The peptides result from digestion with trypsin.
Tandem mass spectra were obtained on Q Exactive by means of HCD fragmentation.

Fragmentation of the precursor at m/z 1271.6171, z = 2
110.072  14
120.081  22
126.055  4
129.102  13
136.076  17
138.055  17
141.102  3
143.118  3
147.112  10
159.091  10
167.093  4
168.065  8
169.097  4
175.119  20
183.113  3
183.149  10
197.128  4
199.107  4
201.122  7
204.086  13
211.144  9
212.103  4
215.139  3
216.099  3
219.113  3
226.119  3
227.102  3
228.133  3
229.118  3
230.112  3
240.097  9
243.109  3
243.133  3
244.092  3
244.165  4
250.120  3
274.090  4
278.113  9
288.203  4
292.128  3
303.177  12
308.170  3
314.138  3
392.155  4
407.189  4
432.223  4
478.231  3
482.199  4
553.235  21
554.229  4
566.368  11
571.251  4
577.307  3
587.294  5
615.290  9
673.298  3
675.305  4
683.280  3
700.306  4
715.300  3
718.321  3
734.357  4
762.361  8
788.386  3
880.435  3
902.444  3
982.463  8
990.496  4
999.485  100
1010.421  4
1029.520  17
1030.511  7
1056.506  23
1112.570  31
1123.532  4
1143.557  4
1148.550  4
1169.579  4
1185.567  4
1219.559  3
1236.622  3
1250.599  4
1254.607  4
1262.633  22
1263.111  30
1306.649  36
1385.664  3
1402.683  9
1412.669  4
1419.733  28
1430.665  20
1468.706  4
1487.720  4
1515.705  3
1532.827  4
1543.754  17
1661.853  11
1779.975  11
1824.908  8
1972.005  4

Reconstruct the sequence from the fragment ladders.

At charge 2+, a precursor m/z of 1271.6171 gives a neutral mass of 2541.220 Da.

The y ladder begins at 19.018 (water plus a proton) and is read from the C-terminus:
y1 175.119: +156.101 = R
y2 303.177: +128.058 = Q
y3 432.223: +129.046 = E
y5 675.305: +243.082 = perhaps D + Q, or E + N, or G + W (order unknown)
y6 788.386: +113.081 = L/I
y7 902.444: +114.058 = N
y8 999.485: +97.041 = P
y9 1112.570: +113.085 = L/I
y10 1306.649: +194.079 = H(+57.02)
y11 1419.733: +113.084 = L/I
y12 1532.827: +113.094 = L/I
y13 1661.853: +129.026 = E
y14 1824.908: +163.055 = Y
End of the y ladder to MH+: 717.32 = a stretch that the mass alone does not identify

The b series goes from the N-terminus, and its starting value is a proton (1.007):
b(n) 571.251: +570.244 = a stretch that the mass alone does not identify
b(n) 718.321: +147.070 = F
b(n) 1010.421: +292.100 = perhaps E + Y (order unknown)
b(n) 1430.665: +420.244 = a stretch that the mass alone does not identify
b(n) 1543.754: +113.089 = L/I

Partial sequence: (570.244 Da)FYELLH(cam)LPNL(243.082 Da)EQR. Read L as L or I.

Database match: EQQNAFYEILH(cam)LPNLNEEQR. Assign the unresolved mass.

570.244 Da is EQQNA, whose residues add up to 570.240.
243.082 Da is NE, whose residues add up to 243.086.
Whole peptide: calculated 2541.225 Da, measured 2541.220.

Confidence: very likely
Assigned peaks:
mz,ion
175.119,y1
303.177,y2
432.223,y3
675.305,y5
788.386,y6
902.444,y7
999.485,y8
1112.570,y9
1306.649,y10
1419.733,y11
1532.827,y12
1661.853,y13
1824.908,y14
1972.005,y15
571.251,b5
718.321,b6
1010.421,b8
1430.665,b11
1543.754,b12
982.463,y8-NH3
1402.683,y11-NH3
240.097,b2-H2O
482.199,b4-H2O
553.235,b5-H2O
554.229,b5-NH3
700.306,b6-H2O
1219.559,b10-NH3
1412.669,b11-H2O
230.112,a2
1262.633,parent-H2O 2+
1263.111,parent-NH3 2+
183.149,int LP-CO
211.144,int LP
212.103,int PN
215.139,int EI-CO
216.099,int NE-CO
219.113,int AF
228.133,int NL
243.109,int QN
243.133,int EI
244.092,int NE
308.170,int LH(cam)
110.072,immonium H
120.081,immonium F
136.076,immonium Y